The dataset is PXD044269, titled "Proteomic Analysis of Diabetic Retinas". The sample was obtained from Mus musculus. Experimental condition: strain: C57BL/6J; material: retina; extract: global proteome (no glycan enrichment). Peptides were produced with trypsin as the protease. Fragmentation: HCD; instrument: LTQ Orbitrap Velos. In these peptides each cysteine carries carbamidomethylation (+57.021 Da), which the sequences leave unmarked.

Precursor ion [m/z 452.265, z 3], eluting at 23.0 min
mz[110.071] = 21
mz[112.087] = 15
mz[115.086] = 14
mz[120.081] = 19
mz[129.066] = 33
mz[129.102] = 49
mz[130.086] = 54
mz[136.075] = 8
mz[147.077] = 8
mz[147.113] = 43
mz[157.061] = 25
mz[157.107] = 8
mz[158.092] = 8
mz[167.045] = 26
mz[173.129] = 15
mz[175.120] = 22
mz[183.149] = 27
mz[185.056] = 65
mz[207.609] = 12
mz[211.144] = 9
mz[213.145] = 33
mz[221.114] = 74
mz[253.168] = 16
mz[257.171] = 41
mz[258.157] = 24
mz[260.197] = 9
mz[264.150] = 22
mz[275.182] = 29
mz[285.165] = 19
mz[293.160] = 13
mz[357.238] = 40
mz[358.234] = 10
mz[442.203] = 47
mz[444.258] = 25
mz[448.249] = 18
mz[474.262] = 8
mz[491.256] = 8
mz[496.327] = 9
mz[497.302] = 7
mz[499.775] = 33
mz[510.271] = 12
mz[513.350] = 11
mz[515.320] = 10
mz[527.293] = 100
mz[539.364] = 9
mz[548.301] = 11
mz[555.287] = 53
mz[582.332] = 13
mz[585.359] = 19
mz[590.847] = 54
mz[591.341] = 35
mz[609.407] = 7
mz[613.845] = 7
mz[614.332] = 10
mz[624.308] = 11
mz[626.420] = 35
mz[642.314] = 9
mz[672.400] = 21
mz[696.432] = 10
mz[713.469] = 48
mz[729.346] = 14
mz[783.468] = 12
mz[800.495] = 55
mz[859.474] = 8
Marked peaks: 147.11 y1 | 260.20 y2 | 513.35 y4 | 713.47 y6 | 357.24 y6++ | 800.50 y7 | 258.16 b2 | 442.20 b4 | 555.29 b5 | 642.31 b6 | 729.35 b7 | 499.78 b9++ | 548.30 b10++ | 129.10 y1-H2O | 130.09 y1-NH3 | 496.33 y4-NH3 | 609.41 y5-NH3 | 696.43 y6-NH3 | 783.47 y7-NH3 | 590.85 y11-H2O++ | 591.34 y11-NH3++ | 624.31 b6-H2O | 491.26 b9-NH3++ | 527.29 a5 | 444.26 internal-SSLR | 112.09 R-NH3 immonium
Candidate: RTD(-h2o)SLSSLRPIK
Estimated confidence: 60%
Lower-ranked matches: RTDS(-h2o)LSSLRPIK 20%; RT(-h2o)DSLSSLRPIK 5%
From protein: Beta-crystallin B2 (Crybb2, P62696); Residues: 90-101; Taxon: Mus musculus